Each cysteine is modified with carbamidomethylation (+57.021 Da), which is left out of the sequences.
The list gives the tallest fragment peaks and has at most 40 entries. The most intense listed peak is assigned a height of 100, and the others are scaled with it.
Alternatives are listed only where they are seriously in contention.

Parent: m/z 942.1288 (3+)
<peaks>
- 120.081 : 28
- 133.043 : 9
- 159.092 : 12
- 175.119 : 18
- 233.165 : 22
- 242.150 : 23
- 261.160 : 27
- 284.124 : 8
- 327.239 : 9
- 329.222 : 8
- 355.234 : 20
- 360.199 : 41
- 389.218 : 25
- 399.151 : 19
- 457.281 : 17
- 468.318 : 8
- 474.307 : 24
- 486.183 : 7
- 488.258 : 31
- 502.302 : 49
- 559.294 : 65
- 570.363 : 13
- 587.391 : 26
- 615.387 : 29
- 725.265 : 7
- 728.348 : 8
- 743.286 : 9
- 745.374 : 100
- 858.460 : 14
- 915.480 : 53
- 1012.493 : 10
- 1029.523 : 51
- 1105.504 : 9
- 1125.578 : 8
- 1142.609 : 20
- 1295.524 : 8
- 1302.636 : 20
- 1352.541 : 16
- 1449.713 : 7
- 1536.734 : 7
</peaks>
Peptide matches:
1. LFLGALPGEDSSTSFCLNGLWAQGQR (confidence 99%)
Mods: only the fixed ones
Mass error: -0.2 ppm
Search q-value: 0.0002
Protein: Sex hormone-binding globulin (SHBG, P04278)
Taxon: Homo sapiens
Residues whose order the peaks leave open: L1-F2, L3-A5, P7-T13, G24-Q25
Assignments: 175.119: y1; 360.199: y3; 488.258: y4; 559.294: y5; 745.374: y6; 858.460: y7; 915.480: y8; 1029.523: y9; 1142.609: y10; 1302.636: y11; 1449.713: y12; 1536.734: y13; 1105.504: y20(2+); 261.160: b2; 502.302: b5; 615.387: b6; 728.348: y6-NH3; 1012.493: y9-NH3; 1125.578: y10-NH3; 233.165: a2; 474.307: a5; 587.391: a6; 242.150: int. LGA; 284.124: int. PGE; 355.234: int. LGAL; 389.218: int. FLGA; 399.151: int. PGED; 486.183: int. PGEDS; 120.081: immonium F; 133.043: immonium C(cam); 159.092: immonium W

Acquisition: The sample comes from Homo sapiens. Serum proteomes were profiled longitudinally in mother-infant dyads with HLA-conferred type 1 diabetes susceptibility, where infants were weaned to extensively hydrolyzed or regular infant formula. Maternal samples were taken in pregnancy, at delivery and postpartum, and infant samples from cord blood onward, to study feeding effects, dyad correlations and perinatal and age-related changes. The sample: material: serum; clinical group: HLA-conferred type 1 diabetes risk; time: time of delivery. Protein cleavage by trypsin. Instrument and fragmentation method: Q Exactive HF, HCD.